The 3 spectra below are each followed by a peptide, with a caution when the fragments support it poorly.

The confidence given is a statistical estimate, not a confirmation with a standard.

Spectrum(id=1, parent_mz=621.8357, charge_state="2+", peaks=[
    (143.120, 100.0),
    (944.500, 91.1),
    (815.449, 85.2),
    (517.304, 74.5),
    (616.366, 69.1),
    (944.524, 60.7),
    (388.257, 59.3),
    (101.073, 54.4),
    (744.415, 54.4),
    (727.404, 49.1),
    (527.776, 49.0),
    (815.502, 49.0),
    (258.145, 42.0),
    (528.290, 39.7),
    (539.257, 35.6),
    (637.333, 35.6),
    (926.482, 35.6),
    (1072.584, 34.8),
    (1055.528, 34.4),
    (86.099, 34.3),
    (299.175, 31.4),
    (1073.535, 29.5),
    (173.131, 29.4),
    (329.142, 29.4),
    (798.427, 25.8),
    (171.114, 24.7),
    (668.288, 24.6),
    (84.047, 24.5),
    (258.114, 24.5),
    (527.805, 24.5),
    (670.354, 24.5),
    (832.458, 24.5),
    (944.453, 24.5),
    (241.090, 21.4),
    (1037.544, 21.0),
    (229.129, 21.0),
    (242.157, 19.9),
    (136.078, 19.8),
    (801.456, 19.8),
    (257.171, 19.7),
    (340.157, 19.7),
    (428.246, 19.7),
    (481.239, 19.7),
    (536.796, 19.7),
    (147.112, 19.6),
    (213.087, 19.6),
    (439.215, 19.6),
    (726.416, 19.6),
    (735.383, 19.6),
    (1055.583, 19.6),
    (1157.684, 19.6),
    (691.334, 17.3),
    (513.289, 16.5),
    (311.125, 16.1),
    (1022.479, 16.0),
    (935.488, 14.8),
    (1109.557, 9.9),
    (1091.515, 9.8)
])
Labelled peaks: {"86.099": "imm. L/I", "143.120": "a2+", "147.112": "y1+", "171.114": "b2+", "258.145": "y2-NH3+", "299.175": "b3+", "388.257": "y3+", "481.239": "b5-H2O+", "517.304": "y4+", "527.776": "y9-H2O++", "616.366": "y5+", "726.416": "y6-H2O+", "727.404": "y6-NH3+", "744.415": "y6+", "798.427": "y7-NH3+", "815.449": "y7+", "926.482": "y8-H2O+", "944.500": "y8+", "1055.528": "y9-NH3+", "1072.584": "y9+"}
Peptide: GIQEAQVELQK, almost certain

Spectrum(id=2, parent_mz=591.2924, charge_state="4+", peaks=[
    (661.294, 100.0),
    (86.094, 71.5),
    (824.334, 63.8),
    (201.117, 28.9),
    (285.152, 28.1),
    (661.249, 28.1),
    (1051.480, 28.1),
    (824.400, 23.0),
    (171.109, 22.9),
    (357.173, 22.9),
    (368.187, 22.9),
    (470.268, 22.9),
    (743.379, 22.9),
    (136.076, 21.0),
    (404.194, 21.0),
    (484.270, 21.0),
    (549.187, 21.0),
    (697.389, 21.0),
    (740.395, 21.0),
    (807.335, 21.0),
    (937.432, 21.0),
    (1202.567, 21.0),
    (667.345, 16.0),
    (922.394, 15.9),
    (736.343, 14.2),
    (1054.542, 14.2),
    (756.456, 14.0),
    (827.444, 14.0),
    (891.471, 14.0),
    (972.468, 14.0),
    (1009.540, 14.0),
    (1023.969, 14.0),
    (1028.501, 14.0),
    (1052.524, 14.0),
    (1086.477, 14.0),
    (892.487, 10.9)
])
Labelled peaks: {"86.094": "imm. L/I", "136.076": "imm. Y", "404.194": "y3+", "661.294": "y5+", "743.379": "b7+", "807.335": "y6-NH3+", "937.432": "y7+", "1028.501": "b10+", "1051.480": "y8+"}
Peptide: GSELWLGVDALGLNIYEQNDR, highly likely

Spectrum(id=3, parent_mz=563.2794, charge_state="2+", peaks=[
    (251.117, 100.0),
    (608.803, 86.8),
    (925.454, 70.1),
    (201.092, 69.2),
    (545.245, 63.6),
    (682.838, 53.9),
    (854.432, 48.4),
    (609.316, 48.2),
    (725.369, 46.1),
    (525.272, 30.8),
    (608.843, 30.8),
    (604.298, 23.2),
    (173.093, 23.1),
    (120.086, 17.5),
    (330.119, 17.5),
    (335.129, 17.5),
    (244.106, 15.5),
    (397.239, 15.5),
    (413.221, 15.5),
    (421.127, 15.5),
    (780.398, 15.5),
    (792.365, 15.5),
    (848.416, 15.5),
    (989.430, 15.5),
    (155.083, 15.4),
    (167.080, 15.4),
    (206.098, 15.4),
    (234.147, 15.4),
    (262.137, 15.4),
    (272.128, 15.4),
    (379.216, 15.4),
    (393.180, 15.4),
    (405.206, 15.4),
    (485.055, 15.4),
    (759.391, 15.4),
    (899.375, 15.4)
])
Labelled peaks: {"173.093": "a2+", "201.092": "b2+", "234.147": "y2+", "272.128": "b3+", "525.272": "y4+", "725.369": "y6+", "854.432": "y7+", "925.454": "y8+"}
Peptide: AEAESLYQSK, more likely than not

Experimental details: Sample origin: Homo sapiens. Digested with trypsin. Instrument: TripleTOF 5600.